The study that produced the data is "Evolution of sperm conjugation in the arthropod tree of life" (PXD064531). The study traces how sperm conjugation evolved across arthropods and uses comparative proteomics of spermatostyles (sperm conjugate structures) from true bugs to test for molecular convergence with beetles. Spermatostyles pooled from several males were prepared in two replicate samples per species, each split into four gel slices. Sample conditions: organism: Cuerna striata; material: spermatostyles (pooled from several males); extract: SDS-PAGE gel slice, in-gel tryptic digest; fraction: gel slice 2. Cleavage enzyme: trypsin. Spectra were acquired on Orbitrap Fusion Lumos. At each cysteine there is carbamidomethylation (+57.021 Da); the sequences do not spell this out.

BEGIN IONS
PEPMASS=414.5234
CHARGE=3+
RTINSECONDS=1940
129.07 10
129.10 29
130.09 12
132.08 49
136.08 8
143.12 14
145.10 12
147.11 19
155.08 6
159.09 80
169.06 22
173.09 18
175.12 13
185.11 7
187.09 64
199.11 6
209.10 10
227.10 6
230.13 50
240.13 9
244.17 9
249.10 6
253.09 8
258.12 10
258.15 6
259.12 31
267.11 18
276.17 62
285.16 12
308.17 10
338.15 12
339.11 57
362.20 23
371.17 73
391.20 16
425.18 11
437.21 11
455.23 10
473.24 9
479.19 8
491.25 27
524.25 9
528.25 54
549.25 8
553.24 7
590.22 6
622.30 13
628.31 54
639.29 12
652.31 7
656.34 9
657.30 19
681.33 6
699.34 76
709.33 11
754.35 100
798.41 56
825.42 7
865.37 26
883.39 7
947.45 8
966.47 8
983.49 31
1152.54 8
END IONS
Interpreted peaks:
mz,ion
175.12,y1
276.17,y2
391.20,y3
528.25,y4
657.30,y5
754.35,y6
883.39,y7
639.29,y5-H2O
865.37,y7-H2O
479.19,internal-PEHD
159.09,imm W
Best candidate: WTAEPEHDTR 99%
Mods: none
Formula: C53H76N16O19
Monoisotopic mass: 1240.5473 Da
Precursor error: +0.9 ppm
Explained intensity: 28%
Bond coverage: 7 of 9
From protein: Cytochrome c domain-containing protein (g.21650, A0A1B6GMI2)
Protein positions: 141-150
Measured neutral mass: 1240.548 Da
Probable second peptide in the scan: AWGQVAHESQK [z=3] - y1 147.11, b2 258.12, y3 362.20, y4 491.25, y5 628.31, y6 699.34, y7 798.41, y9 983.49